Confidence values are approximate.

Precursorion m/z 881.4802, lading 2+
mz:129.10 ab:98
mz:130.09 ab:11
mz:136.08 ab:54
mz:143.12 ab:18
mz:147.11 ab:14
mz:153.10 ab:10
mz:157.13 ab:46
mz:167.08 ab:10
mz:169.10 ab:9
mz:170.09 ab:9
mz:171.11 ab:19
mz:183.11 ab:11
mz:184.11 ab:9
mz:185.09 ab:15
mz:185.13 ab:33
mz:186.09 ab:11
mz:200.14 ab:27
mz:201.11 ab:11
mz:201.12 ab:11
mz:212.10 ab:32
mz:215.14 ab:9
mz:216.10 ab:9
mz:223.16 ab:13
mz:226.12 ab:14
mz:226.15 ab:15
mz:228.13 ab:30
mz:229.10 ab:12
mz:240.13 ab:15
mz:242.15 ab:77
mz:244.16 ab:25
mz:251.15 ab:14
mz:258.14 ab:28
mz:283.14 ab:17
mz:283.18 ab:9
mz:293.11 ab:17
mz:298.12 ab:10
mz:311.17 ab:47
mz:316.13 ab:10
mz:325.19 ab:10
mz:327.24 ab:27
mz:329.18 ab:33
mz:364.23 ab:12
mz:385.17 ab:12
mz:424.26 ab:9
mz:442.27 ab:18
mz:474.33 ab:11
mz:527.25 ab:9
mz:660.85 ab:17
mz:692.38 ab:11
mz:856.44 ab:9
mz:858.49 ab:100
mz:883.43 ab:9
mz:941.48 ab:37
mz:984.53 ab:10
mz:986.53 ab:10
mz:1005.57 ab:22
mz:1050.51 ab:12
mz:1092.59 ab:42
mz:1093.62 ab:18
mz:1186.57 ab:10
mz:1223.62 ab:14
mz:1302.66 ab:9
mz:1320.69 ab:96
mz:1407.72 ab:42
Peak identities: y1 +K (147.11), y4 +LTL (474.33), y8 (858.49), y9 +F (1005.57), y10 +S (1092.59), y11 +M (1223.62), y12 +P (1320.69), y12^2 (660.85), y13 +S (1407.72), b2 +AI (185.13), b3 +G (242.15), b5 +LS (442.27), y1-H2O (129.10), y1-NH3 (130.09), b5-H2O (424.26), a2 (157.13), internal GLS-H2O (240.13), internal GLS (258.14), internal SPM-H2O (298.12), internal SPM (316.13)
Rank 1: AIGLSPMSFPTADLTLK
P(correct): 99%
Next best: none found
Modifications: none | Precursor error: +4.3 ppm | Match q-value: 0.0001 | Protein match: Protein PRRC2B (Prrc2b, Q7TPM1) | Protein positions: 1155-1171 | Species: Mus musculus | Neutral mass: 1760.946 Da | Stretches of unproven order: A1-I2, P10-D13, L14-L16

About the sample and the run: The sample analysed here came from Mus musculus. Sample details: strain: NRAS-mutated mouse melanoma cells; material: cultured melanoma cells; medium: HAM F-12 with 10% fetal bovine serum; extract: anti-ARAF immunoprecipitation, on-bead tryptic digest. Digested with trypsin. Mass spectrometer Q Exactive HF-X, fragmentation HCD.